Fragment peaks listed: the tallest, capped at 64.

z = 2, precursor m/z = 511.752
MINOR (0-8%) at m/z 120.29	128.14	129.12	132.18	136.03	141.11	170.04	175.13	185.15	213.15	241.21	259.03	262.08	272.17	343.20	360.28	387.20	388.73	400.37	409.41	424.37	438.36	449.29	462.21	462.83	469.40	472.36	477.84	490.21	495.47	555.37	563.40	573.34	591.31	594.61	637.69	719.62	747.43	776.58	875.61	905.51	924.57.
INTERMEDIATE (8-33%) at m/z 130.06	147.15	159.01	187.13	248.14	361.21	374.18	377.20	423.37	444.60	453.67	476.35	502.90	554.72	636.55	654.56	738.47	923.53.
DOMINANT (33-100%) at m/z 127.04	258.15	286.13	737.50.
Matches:
1) VWTC[+57.0215]DLTK (0.99)
Elemental formula: C45H71N11O14S
Bond coverage: 7 of 7
What each peak is: 737.50 [y6] | 258.15 [a2] | 286.13 [b2] | 130.06 [y1-NH3] | 159.01 [imm. W] | 636.55 [y5] | 502.90 [p-H2O++] | 738.47 [y6 13C] | 923.53 [y7] | 361.21 [y3] | 248.14 [y2] | 147.15 [y1] | 476.35 [y4] | 129.12 [y1-H2O] | 905.51 [y7-H2O] | 387.20 [b3] | 747.43 [a6] | 637.69 [y5 13C] | 343.20 [y3-H2O] | 924.57 [y7 13C]

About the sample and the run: Species: Methylorubrum extorquens PA1. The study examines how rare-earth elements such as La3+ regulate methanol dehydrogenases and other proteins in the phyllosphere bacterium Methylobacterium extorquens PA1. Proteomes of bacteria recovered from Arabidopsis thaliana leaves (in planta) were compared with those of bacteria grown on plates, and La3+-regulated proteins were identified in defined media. Sample details: strain: PA1; material: bacterial cells. Protein cleavage by trypsin. Instrument = Orbitrap Fusion; fragmentation = HCD. Fragments were measured at unit resolution, so match them within 0.5 m/z.